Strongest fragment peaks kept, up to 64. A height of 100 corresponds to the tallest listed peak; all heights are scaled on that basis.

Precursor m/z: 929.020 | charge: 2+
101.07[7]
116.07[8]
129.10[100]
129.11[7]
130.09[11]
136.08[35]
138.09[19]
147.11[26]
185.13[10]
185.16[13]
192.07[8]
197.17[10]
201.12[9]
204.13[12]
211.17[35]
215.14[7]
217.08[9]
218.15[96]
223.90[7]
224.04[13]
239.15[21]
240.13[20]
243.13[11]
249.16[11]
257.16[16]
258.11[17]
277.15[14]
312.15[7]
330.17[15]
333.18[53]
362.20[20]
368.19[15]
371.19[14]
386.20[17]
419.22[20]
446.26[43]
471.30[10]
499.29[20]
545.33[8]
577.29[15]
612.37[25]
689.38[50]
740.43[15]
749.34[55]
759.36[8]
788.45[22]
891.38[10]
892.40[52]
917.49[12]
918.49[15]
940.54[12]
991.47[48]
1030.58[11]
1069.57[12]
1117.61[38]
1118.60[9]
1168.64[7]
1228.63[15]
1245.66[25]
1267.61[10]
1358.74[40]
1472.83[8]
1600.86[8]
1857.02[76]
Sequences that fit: none found
Observed mass: 1856.025 Da

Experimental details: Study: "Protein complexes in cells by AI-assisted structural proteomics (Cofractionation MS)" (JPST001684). The biological material was derived from Bacillus subtilis subsp. subtilis str. 168. Recorded for this sample: strain: 168. Protein cleavage by trypsin. Acquisition was done on Q Exactive.